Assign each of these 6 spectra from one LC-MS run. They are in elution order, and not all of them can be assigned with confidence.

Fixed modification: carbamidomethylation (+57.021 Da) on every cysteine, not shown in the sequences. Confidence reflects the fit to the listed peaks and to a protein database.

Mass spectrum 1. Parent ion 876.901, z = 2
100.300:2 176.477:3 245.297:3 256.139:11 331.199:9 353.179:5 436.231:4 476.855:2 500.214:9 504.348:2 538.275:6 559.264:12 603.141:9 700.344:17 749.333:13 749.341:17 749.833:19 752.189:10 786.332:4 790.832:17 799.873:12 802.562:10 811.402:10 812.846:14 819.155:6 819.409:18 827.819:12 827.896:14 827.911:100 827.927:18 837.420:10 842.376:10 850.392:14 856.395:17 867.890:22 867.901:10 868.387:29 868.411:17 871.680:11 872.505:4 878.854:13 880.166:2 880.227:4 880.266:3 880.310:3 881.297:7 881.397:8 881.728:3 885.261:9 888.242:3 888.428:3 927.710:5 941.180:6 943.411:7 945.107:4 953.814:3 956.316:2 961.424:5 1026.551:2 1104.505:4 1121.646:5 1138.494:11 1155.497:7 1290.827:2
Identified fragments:
331.199,y(3)
1155.497,y(11)
749.341,y(15)++
799.873,y(16)++
353.179,b(4)
811.402,b(9)
868.411,b(10)
1138.494,y(11)-NH3
700.344,y(15)-H3PO4++
850.392,b(10)-H2O
827.911,p-H3PO4++
867.890,p-H2O++
868.387,p-NH3++
Top candidate: GPTPSGTNVGSSGRS[Phospho]PSK - 0.30; or GPTPSGTNVGS[Phospho]SGRSPSK - 0.10; or GPTPSGTNVGSS[Phospho]GRSPSK - 0.05

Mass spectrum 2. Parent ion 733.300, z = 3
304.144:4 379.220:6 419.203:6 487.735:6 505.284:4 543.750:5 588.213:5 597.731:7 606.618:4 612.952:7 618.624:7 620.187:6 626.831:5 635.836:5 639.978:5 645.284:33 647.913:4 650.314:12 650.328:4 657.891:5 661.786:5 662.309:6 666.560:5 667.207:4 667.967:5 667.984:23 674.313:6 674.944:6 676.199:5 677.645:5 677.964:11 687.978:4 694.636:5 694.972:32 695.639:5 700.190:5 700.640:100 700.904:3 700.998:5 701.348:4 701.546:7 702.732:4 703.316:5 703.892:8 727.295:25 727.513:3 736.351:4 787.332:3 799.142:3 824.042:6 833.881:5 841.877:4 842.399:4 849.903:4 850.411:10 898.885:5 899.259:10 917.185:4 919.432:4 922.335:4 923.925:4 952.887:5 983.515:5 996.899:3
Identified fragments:
419.203,y(6)++
487.735,y(7)++
650.314,y(10)++
898.885,y(14)++
645.284,y(15)+++
899.259,b(7)
849.903,y(14)-H3PO4++
304.144,b(3)-H3PO4
700.640,p-H3PO4+++
727.295,p-H2O+++
Top candidate: S[Phospho]PHDSKS[Phospho]PLDHRS[Phospho]PLER - 0.30; or S[Phospho]PHDS[Phospho]KSPLDHRS[Phospho]PLER - 0.10

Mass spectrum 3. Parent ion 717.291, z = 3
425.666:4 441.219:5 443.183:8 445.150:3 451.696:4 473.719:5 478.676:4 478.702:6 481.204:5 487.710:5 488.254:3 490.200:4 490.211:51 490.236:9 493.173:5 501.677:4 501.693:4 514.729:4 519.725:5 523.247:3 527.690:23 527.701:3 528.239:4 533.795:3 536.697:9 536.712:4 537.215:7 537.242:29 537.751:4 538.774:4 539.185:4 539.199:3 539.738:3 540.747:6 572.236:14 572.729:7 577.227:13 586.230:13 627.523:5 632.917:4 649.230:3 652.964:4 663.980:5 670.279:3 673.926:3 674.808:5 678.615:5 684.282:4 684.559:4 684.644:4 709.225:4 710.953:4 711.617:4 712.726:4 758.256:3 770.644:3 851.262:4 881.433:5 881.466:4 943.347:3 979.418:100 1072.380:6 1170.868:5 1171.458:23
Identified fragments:
979.418,y(9)
490.211,y(9)++
539.738,y(10)++
539.199,b(4)
1072.380,b(9)
536.697,b(9)++
1171.458,b(10)
586.230,b(10)++
670.279,b(12)++
881.433,y(9)-H3PO4
481.204,y(9)-H2O++
441.219,b(4)-H3PO4
487.710,b(9)-H3PO4++
527.690,b(9)-H2O++
537.242,b(10)-H3PO4++
577.227,b(10)-H2O++
943.347,b(17)-NH3++
684.644,p-H3PO4+++
711.617,p-NH3+++
Top candidate: RS[Phospho]SQPS[Phospho]PTAVPASDS[Phospho]PPTK - 0.25; or RSS[Phospho]QPS[Phospho]PTAVPASDS[Phospho]PPTK - 0.20

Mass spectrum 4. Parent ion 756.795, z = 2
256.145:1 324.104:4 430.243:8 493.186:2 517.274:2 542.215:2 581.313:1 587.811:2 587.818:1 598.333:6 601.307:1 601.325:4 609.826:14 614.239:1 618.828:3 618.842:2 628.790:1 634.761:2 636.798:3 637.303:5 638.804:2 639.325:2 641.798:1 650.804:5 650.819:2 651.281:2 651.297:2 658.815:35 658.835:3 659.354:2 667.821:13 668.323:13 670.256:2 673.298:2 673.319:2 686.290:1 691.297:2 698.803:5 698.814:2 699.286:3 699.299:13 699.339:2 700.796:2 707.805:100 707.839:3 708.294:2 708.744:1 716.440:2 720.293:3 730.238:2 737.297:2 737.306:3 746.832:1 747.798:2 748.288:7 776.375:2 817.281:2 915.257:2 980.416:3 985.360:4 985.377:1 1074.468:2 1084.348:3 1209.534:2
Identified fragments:
430.243,y(3)
598.333,y(5)
673.298,y(10)++
324.104,b(2)
915.257,b(6)
581.313,y(5)-NH3
730.238,b(5)-H2O
817.281,b(6)-H3PO4
985.360,b(8)-H3PO4
493.186,b(8)-H3PO4++
634.761,b(10)-H3PO4++
707.805,p-H3PO4++
747.798,p-H2O++
748.288,p-NH3++
Top candidate: S[Phospho]RS[Phospho]RTS[Phospho]PAPWK - 0.45; or S[Phospho]RSRT[Phospho]S[Phospho]PAPWK - 0.10; or S[Phospho]RS[Phospho]RT[Phospho]SPAPWK - 0.10

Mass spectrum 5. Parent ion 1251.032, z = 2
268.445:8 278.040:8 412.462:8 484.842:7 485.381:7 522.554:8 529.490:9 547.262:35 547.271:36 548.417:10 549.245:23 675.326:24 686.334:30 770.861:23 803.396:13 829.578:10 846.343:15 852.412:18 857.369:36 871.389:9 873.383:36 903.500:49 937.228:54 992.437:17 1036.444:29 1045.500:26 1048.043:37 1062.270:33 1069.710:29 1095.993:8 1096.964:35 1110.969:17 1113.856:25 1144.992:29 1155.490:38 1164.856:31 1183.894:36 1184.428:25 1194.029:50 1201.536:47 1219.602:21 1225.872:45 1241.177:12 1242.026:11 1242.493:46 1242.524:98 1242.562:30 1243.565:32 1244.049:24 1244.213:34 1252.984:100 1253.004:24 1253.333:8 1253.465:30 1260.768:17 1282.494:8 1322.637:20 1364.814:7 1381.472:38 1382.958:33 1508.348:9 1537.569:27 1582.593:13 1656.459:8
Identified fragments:
547.271,y(6)
675.326,y(7)
803.396,y(8)
873.383,b(8)
1282.494,b(11)
1201.536,p-H3PO4++
1242.026,p-NH3++
1242.524,p-NH3++ M+1
Top candidate: QGADREESPMT[Phospho]GVCVQQSPVASS as its M+1 isotope - 0.45; or QGADREES[Phospho]PMTGVCVQQSPVASS as its M+1 isotope - 0.05; or QGADREESPMTGVCVQQS[Phospho]PVASS as its M+1 isotope - 0.05

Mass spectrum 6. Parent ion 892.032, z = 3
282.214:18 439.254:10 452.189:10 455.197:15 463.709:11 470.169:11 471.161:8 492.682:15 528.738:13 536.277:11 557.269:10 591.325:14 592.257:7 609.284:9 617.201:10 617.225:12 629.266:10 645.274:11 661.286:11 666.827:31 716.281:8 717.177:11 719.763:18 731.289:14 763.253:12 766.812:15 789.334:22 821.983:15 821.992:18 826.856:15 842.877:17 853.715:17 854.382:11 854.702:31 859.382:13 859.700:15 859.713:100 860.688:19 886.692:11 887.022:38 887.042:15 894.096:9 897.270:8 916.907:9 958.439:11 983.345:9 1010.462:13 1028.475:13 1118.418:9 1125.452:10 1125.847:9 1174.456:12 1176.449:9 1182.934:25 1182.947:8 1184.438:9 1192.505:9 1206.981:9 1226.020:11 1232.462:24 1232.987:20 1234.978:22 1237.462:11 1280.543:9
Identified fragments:
592.257,y(5)
983.345,y(8)
766.812,y(12)++
1118.418,y(18)++
1182.947,y(19)++
1232.462,y(20)++
821.992,y(20)+++
439.254,b(4)
958.439,b(16)++
1206.981,b(20)++
661.286,y(6)-H3PO4
1192.505,y(10)-NH3
536.277,b(5)-H2O
1125.452,b(10)-NH3
282.214,a(3)
859.382,p-H3PO4+++
Top candidate: PLVEDNEEESCYILHSS[Phospho]SNEDK - 0.40; or PLVEDNEEESCY[Phospho]ILHSSSNEDK - 0.25; or PLVEDNEEESCYILHS[Phospho]SSNEDK - 0.20

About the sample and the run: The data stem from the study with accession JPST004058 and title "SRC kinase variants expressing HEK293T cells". Sample origin: Homo sapiens. Sample details: strain: HEK293T; material: cell lysate; extract: TiO2 phosphopeptide enrichment. Enzyme: trypsin.